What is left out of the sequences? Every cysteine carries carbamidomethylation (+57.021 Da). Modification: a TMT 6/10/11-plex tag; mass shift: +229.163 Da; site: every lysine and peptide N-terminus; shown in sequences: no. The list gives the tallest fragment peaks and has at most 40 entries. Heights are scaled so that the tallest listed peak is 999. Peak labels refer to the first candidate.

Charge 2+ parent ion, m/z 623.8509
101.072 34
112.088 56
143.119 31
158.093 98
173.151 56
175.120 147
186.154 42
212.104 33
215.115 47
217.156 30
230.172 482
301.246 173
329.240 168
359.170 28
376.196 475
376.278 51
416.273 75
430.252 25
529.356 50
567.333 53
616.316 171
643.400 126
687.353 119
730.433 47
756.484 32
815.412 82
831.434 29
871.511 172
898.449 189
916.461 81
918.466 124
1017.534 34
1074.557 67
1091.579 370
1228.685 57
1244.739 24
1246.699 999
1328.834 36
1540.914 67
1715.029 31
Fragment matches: 175.120: y_1 | 376.196: y_4 | 831.434: y_8 | 918.466: y_9 | 329.240: b_1 | 416.273: b_2 | 529.356: b_3 | 643.400: b_4 | 756.484: b_5 | 871.511: b_6 | 158.093: y_1-NH3 | 215.115: y_2-NH3 | 359.170: y_4-NH3 | 301.246: a_1 | 1246.699: p | 112.088: R-NH3 immonium | 230.172: tag ion
ID: VSLNLDGSGR, almost certain, 99%
Chemical formula: C49[13C]4H92N15[15N]O18
Monoisotopic mass: 1245.6880 Da
Share of listed intensity explained: 65%
Cleavages seen: 7 of 9
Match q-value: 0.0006
Protein: Imidazoleglycerol-phosphate dehydratase (hisB, Q0K689)
Species: Cupriavidus necator

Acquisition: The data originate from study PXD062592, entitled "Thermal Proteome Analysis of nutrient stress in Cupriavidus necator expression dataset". organism=Cupriavidus necator H16. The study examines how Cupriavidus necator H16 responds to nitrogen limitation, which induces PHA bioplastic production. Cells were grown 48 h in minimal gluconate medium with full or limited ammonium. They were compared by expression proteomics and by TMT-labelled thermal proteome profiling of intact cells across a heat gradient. Conditions of this sample: strain: H16; material: cells. Digestion: trypsin. Acquisition instrument: Q Exactive. Peaks come from MaxQuant's processed lists, in which most multiply charged fragments are given as 1+.